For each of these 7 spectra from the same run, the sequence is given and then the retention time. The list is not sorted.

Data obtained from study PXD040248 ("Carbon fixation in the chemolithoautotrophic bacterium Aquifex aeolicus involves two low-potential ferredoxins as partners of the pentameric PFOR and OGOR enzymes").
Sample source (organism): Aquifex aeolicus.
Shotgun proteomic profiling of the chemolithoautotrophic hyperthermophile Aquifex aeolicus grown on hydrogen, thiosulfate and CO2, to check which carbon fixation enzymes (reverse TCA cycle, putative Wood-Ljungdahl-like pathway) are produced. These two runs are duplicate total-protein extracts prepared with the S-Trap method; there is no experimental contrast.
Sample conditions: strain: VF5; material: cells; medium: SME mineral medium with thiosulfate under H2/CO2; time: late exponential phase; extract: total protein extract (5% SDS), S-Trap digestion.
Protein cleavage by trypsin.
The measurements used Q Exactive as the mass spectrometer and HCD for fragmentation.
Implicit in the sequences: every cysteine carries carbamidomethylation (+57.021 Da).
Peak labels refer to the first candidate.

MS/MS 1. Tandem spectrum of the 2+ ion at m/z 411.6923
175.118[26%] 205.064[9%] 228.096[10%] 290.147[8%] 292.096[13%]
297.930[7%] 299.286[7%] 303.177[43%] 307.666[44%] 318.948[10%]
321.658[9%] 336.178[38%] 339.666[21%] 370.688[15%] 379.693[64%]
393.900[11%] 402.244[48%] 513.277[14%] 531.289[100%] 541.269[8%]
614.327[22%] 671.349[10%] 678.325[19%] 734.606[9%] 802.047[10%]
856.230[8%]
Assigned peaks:
175.118 → y1 +R
303.177 → y2 +Q
402.244 → y3 +V
531.289 → y4 +E
678.325 → y5 +M[Oxidation]
339.666 → y5++
292.096 → b3 +SGM[Oxidation]
513.277 → y4-H2O
614.327 → y5-CH4SO
307.666 → y5-CH4SO++
671.349 → y6-CH4SO
228.096 → b3-CH4SO
379.693 → prec-CH4SO++
205.064 → int(GM[Oxidation])
Peptide candidates:
1. SGM[Oxidation]EVQR | firm
Elution time: 10.9 minutes

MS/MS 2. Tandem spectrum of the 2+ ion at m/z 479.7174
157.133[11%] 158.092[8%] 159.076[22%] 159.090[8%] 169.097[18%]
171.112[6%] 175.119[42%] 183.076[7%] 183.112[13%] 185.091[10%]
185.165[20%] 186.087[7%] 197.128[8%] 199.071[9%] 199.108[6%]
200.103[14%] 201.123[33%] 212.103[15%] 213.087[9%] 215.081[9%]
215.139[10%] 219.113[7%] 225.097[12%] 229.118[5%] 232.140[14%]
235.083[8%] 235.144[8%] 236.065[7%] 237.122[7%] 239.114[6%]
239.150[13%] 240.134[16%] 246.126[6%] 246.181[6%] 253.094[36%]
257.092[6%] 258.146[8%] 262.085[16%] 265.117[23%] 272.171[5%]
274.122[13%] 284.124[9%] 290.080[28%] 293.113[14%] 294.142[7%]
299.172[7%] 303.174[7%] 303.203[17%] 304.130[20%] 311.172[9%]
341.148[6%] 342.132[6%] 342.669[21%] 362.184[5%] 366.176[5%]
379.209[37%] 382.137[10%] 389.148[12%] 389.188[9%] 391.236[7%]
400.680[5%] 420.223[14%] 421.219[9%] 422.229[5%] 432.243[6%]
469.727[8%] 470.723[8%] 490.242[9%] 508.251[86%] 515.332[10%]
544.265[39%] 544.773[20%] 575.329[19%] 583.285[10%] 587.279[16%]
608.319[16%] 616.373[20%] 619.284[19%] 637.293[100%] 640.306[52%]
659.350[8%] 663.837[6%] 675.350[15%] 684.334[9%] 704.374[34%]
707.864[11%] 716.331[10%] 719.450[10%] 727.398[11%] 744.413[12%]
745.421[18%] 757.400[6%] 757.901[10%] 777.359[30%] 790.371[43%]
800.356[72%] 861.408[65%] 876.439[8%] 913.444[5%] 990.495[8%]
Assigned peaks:
175.119 → y1 +R
232.140 → y2 +G
379.209 → y3 +F
508.251 → y4 +E
637.293 → y5 +E
800.356 → y6 +Y
400.680 → y6++
159.076 → b2 +GT
158.092 → y1-NH3
362.184 → y3-NH3
490.242 → y4-H2O
619.284 → y5-H2O
304.130 → b3-H2O
294.142 → a3
Peptide candidates:
1. GTYEEFGR | firm
Elution time: 51.8 minutes

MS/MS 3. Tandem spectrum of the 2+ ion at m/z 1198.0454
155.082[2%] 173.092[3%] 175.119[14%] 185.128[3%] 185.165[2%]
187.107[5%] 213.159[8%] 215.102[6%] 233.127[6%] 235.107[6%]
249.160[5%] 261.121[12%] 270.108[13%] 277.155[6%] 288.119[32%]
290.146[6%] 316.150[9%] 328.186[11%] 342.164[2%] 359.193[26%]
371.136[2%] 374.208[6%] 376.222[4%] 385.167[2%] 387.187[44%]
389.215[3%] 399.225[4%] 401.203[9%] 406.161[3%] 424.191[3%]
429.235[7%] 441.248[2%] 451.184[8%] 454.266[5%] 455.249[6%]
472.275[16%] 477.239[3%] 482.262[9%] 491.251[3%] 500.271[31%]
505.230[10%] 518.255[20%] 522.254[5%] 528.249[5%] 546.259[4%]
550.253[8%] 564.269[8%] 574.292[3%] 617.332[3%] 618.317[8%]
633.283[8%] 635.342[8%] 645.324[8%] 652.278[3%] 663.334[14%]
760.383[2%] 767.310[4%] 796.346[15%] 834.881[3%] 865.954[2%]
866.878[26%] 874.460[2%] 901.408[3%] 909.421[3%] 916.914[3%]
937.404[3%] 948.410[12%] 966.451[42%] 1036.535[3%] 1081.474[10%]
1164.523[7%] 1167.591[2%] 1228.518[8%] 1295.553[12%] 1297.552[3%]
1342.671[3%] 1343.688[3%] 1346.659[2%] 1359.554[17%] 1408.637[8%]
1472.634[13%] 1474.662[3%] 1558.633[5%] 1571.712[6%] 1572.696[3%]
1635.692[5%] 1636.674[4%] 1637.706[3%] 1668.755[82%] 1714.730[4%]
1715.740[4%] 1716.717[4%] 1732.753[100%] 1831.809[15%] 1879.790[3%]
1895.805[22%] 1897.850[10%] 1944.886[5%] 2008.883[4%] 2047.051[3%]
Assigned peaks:
175.119 → y1 +R
290.146 → y2 +D
389.215 → y3 +V
518.255 → y4 +E
633.283 → y5 +D
796.346 → y6 +Y
909.421 → y7 +I
966.451 → y8 +G
1081.474 → y9 +D
1228.518 → y10 +M[Oxidation]
1359.554 → y11 +M
1472.634 → y12 +L
1635.692 → y13 +Y
1732.753 → y14 +P
866.878 → y14++
1895.805 → y15 +Y
948.410 → y15++
2008.883 → y16 +L
173.092 → b2 +AT
288.119 → b3 +D
387.187 → b4 +V
500.271 → b5 +L
663.334 → b6 +Y
760.383 → b7 +P
1036.535 → b9 +YL
1164.523 → y10-CH4SO
1295.553 → y11-CH4SO
1408.637 → y12-CH4SO
1571.712 → y13-CH4SO
1668.755 → y14-CH4SO
1714.730 → y14-H2O
1715.740 → y14-NH3
834.881 → y14-CH4SO++
1831.809 → y15-CH4SO
155.082 → b2-H2O
270.108 → b3-H2O
482.262 → b5-H2O
645.324 → b6-H2O
359.193 → a4
472.275 → a5
635.342 → a6
185.165 → int(VL-CO)
187.107 → int(DV-CO)
213.159 → int(VL)
215.102 → int(DV)
233.127 → int(YP-CO)
249.160 → int(LY-CO)
261.121 → int(YP)
277.155 → int(LY)
316.150 → int(TDV)
328.186 → int(DVL)
374.208 → int(LYP)
376.222 → int(VLY)
429.235 → int(TDVL)
491.251 → int(DVLY)
652.278 → int(PYLMM[Oxidation])
767.310 → int(PYLMM[Oxidation]D)
Peptide candidates:
1. ATDVLYPYLMM[Oxidation]DGIYDEVDR | firm
Elution time: 138.9 minutes

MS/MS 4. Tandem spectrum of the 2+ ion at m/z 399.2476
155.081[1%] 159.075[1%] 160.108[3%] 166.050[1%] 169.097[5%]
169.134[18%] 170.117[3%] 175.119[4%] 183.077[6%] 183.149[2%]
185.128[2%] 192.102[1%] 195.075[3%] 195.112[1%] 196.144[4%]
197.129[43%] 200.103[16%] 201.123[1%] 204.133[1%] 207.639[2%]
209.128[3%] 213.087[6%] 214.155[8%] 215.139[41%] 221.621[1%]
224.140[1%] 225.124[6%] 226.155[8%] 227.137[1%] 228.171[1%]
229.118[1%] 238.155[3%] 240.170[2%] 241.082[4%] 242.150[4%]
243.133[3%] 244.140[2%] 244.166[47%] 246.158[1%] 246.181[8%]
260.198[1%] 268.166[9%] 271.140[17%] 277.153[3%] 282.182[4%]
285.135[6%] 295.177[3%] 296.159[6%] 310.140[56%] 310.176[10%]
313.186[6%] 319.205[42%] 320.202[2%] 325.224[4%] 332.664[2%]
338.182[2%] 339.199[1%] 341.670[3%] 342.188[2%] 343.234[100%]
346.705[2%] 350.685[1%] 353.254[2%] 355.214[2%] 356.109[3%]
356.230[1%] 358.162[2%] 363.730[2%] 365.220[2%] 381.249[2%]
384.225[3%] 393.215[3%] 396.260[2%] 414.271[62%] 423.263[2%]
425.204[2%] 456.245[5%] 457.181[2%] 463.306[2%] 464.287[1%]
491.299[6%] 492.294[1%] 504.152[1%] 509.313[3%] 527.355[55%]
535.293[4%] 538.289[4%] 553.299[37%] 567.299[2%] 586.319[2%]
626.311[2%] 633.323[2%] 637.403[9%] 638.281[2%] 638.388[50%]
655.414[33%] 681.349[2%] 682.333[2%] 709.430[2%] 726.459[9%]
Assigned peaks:
246.181 → y2 +VK
343.234 → y3 +P
414.271 → y4 +A
207.639 → y4++
527.355 → y5 +I
655.414 → y6 +Q
363.730 → y7++ +A
271.140 → b3 +AAQ
384.225 → b4 +I
228.171 → y2-H2O
325.224 → y3-H2O
396.260 → y4-H2O
638.388 → y6-NH3
709.430 → y7-NH3
355.214 → y7-NH3++
535.293 → b6-NH3
356.230 → a4
268.166 → int(APV)
282.182 → int(IAP)
313.186 → int(AQI)
381.249 → int(IAPV)
Peptide candidates:
1. AAQIAPVK | firm
Elution time: 29.5 minutes

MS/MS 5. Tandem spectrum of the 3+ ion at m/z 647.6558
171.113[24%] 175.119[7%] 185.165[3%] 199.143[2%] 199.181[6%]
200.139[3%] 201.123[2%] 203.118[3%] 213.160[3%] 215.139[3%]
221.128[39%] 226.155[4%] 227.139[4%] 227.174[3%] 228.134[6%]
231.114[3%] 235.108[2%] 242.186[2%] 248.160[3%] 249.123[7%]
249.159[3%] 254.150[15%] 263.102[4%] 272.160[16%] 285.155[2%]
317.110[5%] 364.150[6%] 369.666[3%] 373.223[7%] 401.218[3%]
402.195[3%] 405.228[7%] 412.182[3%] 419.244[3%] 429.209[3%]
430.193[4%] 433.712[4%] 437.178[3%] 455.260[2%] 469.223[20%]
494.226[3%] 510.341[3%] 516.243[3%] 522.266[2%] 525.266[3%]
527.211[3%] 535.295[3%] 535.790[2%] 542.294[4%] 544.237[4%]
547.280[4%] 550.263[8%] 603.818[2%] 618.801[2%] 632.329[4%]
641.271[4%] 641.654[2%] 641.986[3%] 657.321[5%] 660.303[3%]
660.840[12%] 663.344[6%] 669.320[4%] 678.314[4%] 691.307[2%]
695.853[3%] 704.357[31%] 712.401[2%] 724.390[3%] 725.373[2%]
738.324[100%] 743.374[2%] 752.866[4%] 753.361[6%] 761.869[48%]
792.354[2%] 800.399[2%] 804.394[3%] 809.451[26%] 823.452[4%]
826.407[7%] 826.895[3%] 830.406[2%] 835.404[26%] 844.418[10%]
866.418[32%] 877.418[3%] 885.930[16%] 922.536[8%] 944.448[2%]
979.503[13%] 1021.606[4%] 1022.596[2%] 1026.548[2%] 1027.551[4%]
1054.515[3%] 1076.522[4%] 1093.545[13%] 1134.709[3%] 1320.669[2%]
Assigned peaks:
175.119 → y1 +R
469.223 → y3 +YM
641.271 → y5 +GD
738.324 → y6 +P
369.666 → y6++
866.418 → y7 +K
433.712 → y7++
979.503 → y8 +I
1093.545 → y9 +N
547.280 → y9++
603.818 → y10++ +L
632.329 → y11++ +G
1320.669 → y12 +G
660.840 → y12++
704.357 → y13++ +S
761.869 → y14++ +D
835.404 → y15++ +F
885.930 → y16++ +T
171.113 → b2 +GL
272.160 → b3 +T
678.314 → b7
1076.522 → y9-NH3
752.866 → y14-H2O++
753.361 → y14-NH3++
826.895 → y15-NH3++
877.418 → y16-NH3++
254.150 → b3-H2O
401.218 → b4-H2O
516.243 → b5-H2O
660.303 → b7-H2O
830.406 → b9-H2O
944.448 → b10-H2O
641.654 → prec-H2O+++
641.986 → prec-NH3+++
200.139 → int(LN-CO)
215.139 → int(LT)
221.128 → int(TF-CO)
226.155 → int(KP)
228.134 → int(LN)
231.114 → int(TF-H2O)
235.108 → int(FD-CO)
242.186 → int(IK)
249.123 → int(TF)
263.102 → int(FD)
285.155 → int(GLN)
317.110 → int(DSGG)
364.150 → int(TFD)
Peptide candidates:
1. GLTFDSGGLNIKPGDYMR | firm
Another precursor seems to contribute: YLIHSETPPSETVLVLPSDHLIK/4 at m/z 647.85, with y4 510.341, y6 712.401, b6 743.374, y7 809.451, b7 844.418, y8 922.536, y9 1021.606
Elution time: 126.5 minutes

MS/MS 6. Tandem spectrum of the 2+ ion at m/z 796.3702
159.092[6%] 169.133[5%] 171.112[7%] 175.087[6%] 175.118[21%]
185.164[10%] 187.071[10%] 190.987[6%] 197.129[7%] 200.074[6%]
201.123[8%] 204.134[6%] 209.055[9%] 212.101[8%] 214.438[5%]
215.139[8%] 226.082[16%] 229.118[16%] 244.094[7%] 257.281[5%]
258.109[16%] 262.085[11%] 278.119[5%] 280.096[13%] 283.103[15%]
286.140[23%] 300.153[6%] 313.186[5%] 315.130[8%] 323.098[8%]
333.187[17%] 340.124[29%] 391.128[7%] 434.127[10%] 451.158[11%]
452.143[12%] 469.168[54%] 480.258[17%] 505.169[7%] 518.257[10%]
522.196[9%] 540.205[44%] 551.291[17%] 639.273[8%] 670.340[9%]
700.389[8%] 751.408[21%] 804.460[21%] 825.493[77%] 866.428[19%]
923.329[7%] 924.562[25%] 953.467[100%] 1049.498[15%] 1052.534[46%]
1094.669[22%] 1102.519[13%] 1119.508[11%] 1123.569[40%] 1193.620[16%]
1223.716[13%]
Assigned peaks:
175.118 → y1 +R
333.187 → y3 +TG
480.258 → y4 +F
551.291 → y5 +A
751.408 → y7 +SL
866.428 → y8 +D
953.467 → y9 +S
1052.534 → y10 +V
1123.569 → y11 +A
226.082 → b2 +[Gln->pyro-Glu]-QN
283.103 → b3 +G
340.124 → b4 +G
469.168 → b5 +E
540.205 → b6 +A
639.273 → b7 +V
518.257 → y10-NH3++
209.055 → b2-NH3
323.098 → b4-NH3
451.158 → b5-H2O
452.143 → b5-NH3
522.196 → b6-H2O
171.112 → int(AV)
187.071 → int(GE)
201.123 → int(SL)
244.094 → int(GGE)
258.109 → int(GEA)
300.153 → int(EAV)
315.130 → int(GGEA)
Peptide candidates:
1. [Gln->pyro-Glu]-QNGGEAVSDSLAFTGR | firm
Elution time: 121.8 minutes

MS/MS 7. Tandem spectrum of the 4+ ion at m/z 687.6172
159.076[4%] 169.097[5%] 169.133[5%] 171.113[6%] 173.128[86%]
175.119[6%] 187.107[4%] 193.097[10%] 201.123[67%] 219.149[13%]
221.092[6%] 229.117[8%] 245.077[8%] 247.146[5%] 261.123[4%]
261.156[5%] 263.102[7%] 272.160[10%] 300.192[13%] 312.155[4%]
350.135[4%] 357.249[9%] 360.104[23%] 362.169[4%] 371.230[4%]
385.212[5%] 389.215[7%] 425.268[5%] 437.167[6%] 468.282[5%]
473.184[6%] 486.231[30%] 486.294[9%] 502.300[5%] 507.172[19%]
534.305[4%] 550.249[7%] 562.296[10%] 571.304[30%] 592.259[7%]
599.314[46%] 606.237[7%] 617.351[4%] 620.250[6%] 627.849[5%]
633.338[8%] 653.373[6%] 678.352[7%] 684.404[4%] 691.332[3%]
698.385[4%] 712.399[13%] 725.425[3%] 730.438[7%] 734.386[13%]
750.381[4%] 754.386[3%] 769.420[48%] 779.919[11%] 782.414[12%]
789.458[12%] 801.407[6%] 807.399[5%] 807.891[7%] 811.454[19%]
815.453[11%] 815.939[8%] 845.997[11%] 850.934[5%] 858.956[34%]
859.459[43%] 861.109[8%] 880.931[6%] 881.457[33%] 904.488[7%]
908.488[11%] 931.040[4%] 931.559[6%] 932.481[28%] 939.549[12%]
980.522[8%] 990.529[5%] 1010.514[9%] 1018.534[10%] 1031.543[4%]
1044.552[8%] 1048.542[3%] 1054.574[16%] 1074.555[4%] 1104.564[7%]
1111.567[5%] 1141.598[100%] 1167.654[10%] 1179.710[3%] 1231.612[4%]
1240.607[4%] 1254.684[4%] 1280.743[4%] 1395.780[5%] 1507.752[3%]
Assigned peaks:
357.249 → y3 +PIK
486.294 → y4 +E
811.454 → y7 +PLD
939.549 → y8 +K
1054.574 → y9 +D
1167.654 → y10 +I
1280.743 → y11 +L
1395.780 → y12 +D
698.385 → y12++
779.919 → y13++ +Y
858.956 → y15++ +SA
908.488 → y16++ +V
1018.534 → y18++ +GY
486.231 → b4
599.314 → b5 +I
712.399 → b6 +I
769.420 → b7 +G
385.212 → b7++
932.481 → b8 +Y
1031.543 → b9 +V
468.282 → y4-H2O
684.404 → a6
904.488 → a8
350.135 → int(AYD)
437.167 → int(SAYD)
859.459 → y15++ iso1
Peptide candidates:
1. RVDDIIGYVSAYDLIDKPLDEPIK | firm
Elution time: 137.5 minutes